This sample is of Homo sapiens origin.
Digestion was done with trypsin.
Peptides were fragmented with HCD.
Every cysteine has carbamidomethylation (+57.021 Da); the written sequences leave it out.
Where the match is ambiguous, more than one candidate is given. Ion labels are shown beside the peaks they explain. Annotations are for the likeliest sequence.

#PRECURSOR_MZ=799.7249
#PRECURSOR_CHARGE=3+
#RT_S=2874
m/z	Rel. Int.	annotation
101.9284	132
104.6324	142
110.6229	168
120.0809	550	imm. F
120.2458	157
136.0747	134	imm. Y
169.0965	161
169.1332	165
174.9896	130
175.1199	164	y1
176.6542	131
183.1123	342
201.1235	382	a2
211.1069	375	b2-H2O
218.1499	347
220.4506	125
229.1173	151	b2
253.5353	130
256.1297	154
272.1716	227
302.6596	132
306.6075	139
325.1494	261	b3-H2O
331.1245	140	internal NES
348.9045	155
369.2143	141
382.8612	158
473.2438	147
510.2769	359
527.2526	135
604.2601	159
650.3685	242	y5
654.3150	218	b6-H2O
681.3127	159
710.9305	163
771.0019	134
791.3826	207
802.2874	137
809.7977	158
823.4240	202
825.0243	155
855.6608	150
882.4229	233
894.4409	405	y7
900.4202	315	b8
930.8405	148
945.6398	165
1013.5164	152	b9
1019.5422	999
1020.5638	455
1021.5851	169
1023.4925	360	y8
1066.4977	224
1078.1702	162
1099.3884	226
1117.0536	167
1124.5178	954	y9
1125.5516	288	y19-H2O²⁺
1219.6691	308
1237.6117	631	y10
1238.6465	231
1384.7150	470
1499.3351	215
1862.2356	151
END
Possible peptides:
1. [Acetyl]-SVNESLNNLFITEEDYQALR [fairly high, 90%]
Explained intensity: 37%